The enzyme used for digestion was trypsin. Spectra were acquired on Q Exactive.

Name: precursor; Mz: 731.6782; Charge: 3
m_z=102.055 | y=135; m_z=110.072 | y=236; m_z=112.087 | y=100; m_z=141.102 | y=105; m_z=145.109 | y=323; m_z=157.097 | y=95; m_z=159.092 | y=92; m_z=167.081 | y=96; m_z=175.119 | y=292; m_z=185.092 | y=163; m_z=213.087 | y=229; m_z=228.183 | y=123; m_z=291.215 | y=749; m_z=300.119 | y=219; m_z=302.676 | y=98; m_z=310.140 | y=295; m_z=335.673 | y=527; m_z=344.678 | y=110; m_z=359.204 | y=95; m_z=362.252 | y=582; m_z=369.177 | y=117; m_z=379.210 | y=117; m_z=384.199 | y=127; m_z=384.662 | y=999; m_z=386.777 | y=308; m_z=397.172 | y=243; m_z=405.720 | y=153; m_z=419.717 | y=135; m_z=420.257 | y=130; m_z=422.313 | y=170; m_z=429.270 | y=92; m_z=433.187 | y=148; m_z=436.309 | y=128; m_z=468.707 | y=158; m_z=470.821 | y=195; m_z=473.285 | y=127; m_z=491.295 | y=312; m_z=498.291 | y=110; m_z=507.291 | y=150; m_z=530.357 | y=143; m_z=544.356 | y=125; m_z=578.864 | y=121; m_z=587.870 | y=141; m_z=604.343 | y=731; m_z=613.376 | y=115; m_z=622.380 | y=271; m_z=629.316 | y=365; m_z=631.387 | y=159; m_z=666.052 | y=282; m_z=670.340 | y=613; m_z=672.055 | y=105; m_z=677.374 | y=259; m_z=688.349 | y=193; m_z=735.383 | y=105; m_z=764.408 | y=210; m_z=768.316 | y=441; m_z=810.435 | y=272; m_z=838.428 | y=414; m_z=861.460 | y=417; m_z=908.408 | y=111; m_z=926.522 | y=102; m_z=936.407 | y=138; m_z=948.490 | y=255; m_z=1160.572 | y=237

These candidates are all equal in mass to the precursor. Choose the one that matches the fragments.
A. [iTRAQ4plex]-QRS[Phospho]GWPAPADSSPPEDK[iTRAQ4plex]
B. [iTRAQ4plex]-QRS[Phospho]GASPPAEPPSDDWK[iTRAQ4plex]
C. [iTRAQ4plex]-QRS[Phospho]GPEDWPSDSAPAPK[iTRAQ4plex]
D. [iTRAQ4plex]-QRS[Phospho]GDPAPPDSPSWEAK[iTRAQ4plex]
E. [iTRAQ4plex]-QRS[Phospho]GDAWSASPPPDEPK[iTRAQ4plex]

[iTRAQ4plex]-QRS[Phospho]GDPAPPDSPSWEAK[iTRAQ4plex], labeled D. b and y ions matched to peaks: 5 for A, 3 for B, 2 for C, 15 for D and 4 for E.

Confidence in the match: confident
Marked peaks:
  384.662 b5(2+)
  291.215 y1
  670.340 b5-98
  362.252 y2
  335.673 b5-98(2+)
  768.316 b5
  861.460 y6
  838.428 b7-98
  629.316 y10(2+)
  145.109 tag ion
  491.295 y3
  310.140 internal-PPD
  677.374 y4
  948.490 y7
  397.172 internal-PPDS
  1160.572 y9
  213.087 internal-DP
  300.119 internal-PDS
  764.408 y5
  185.092 internal-SP
  468.707 b7(2+)
  433.187 b6(2+)
  936.407 b7
  419.717 b7-98(2+)
  102.055 imm(E)
  384.199 b6-98(2+)
  473.285 y3-18
  908.408 a7
  498.291 b3-98
  112.087 imm(R-17)
  167.081 internal-SP-18
  157.097 internal-SP-28
  429.270 b2
  159.092 imm(W)